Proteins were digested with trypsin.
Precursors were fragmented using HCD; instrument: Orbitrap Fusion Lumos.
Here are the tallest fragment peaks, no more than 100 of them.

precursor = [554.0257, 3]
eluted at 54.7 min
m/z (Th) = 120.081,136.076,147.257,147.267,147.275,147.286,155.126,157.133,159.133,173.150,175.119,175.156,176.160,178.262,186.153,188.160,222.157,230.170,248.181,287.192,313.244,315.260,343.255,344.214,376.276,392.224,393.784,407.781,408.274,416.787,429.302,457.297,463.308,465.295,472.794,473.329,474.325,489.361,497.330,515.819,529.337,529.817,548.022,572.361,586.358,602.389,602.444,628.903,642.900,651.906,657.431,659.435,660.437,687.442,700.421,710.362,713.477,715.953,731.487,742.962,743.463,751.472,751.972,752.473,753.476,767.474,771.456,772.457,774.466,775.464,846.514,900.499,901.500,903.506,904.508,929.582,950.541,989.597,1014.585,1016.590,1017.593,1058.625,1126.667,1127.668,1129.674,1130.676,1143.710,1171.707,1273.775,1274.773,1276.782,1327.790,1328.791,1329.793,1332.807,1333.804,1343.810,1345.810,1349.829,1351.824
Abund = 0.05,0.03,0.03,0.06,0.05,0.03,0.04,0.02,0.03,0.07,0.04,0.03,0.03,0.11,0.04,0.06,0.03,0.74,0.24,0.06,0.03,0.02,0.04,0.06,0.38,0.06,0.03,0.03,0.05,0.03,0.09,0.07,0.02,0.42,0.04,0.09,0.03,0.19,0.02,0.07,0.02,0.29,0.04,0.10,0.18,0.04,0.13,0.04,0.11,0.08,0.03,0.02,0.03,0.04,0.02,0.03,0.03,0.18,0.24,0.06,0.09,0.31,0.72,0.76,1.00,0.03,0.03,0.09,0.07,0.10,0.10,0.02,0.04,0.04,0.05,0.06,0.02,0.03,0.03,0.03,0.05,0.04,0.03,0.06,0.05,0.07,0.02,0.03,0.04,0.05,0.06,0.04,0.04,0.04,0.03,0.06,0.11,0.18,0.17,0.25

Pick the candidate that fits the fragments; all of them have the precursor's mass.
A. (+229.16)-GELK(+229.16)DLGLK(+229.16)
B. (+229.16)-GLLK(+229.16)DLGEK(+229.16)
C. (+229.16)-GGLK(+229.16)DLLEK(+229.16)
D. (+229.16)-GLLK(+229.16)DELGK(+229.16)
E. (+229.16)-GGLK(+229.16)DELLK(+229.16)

(E)

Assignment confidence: 0.99
Explained peaks: intact tag (230.17); b1 (287.19); b2 (344.21); y1 (376.28); b4++ (407.78); a3 (429.30); b3 (457.30); b5++ (465.30); y2 (489.36); b6++ (529.82); parent-H2O+++ (548.02); b7++ (586.36); y6++ (602.39); y3 (602.44); b8++ (642.90); y8++ (687.44); y4-H2O (713.48); y4 (731.49); y5 (846.51); b5 (929.58); b6 (1058.63); a7 (1143.71); b7 (1171.71)